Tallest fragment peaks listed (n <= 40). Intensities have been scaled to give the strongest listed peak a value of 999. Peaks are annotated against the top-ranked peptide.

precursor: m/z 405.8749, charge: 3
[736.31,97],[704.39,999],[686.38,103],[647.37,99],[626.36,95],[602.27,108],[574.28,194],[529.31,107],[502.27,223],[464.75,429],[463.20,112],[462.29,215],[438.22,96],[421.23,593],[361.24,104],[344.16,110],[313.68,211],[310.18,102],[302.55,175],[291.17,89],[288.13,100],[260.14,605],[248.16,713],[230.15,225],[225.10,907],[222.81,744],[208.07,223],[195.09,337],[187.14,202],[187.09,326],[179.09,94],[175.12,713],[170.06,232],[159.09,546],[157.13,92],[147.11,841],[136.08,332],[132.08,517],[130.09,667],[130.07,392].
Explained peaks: 147.11 -> y1, 248.16 -> y2, 361.24 -> y3, 462.29 -> y4, 647.37 -> y6, 704.39 -> y7, 421.23 -> y8++, 464.75 -> y9++, 288.13 -> b2, 130.09 -> y1-NH3, 230.15 -> y2-H2O, 686.38 -> y7-H2O, 736.31 -> b7-H2O, 260.14 -> a2, 195.09 -> int. HG, 225.10 -> int. SH, 344.16 -> int. GGQT, 159.09 -> immonium W
Proposed sequence: TWSHGGQTLTK - secure
PTMs: none
Monoisotopic mass: 1214.6044 Da
Precursor mass error: -1.2 ppm
Residues whose order the peaks leave open: T1-W2, G6-Q7

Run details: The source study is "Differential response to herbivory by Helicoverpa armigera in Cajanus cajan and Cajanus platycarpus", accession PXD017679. Biological source: Cajanus cajan. Sample details: material: leaf. Digestion of the proteins employed trypsin. Note that the instrument was Q Exactive HF.